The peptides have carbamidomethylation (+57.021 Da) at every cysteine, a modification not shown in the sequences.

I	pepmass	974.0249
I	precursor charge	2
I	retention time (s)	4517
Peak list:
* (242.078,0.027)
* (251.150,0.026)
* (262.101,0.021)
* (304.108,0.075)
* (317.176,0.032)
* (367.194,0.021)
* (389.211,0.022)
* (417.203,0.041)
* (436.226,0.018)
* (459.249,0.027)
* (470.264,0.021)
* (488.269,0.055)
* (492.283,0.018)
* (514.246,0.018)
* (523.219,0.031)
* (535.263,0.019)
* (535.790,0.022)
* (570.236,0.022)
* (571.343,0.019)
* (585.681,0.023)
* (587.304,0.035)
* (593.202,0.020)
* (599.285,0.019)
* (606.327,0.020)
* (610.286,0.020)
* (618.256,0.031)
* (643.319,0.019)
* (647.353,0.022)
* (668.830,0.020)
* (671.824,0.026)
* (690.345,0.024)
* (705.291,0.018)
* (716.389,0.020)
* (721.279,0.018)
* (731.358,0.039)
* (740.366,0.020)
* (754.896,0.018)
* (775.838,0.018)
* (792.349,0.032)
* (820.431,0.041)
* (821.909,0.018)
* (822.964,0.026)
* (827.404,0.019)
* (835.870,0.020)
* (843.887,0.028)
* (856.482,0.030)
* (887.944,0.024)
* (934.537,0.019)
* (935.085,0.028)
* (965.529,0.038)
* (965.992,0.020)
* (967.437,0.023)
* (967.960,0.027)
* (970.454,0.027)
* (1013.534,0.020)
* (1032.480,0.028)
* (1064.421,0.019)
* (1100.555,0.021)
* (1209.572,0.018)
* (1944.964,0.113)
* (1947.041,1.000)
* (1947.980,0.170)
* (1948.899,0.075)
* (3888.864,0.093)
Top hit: STDLVASGPGKLELSFTPK (probable)
Monoisotopic mass: 1946.0361 Da
Intensity explained: 44%
Taxon: Schizosaccharomyces pombe
Observed mass: 1946.035 Da
Explained peaks:
304.108  b(3)
417.203  b(4)
492.283  y(4)
587.304  b(6)
716.389  y(14)++
731.358  b(8)
934.537  y(8)
965.529  prec-NH3++
1013.534  b(11)
1947.041  prec

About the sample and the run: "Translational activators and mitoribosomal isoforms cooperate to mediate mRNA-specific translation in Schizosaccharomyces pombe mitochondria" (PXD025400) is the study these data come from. The sample material stems from Schizosaccharomyces pombe 927. Experimental condition: material: mitochondria; extract: anti-cMyc immunoprecipitate. Protein digestion was performed with trypsin. Analysis was carried out on timsTOF Pro.